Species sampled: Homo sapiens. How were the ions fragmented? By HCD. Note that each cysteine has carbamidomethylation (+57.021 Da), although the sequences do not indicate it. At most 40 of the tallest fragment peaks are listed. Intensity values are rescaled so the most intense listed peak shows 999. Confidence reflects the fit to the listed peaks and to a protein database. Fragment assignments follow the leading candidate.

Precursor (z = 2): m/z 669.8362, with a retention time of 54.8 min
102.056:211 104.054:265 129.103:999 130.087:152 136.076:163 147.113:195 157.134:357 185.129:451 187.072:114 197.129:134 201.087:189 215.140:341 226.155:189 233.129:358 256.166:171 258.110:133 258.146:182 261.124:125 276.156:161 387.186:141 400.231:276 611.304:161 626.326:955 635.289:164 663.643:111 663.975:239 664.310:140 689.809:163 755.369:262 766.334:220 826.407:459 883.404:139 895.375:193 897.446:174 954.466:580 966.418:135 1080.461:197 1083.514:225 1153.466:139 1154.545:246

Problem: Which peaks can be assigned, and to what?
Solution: y3+ +PQR (400.23), y5+ +PE (626.33), y6+ +E (755.37), y7+ +A (826.41), y8+ +A (897.45), y9+ +G (954.47), y10+ +E (1083.51), y11+ +A (1154.55), b2+ +AL (185.13), b3+ +A (256.17), a2+ (157.13), int(EG) (187.07), int(AE) (201.09), int(AEG) (258.11), E immonium (102.06)

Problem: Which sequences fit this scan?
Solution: {"ALAEGAAEPEPQR": 0.99}
Likely interfering peptide: EIKEEPKEEEMTEEEK [z=3] - y1+ (147.11), y2+ (276.16), y5+ (635.29), y6+ (766.33), y7+ (895.38), y9+ (1153.47)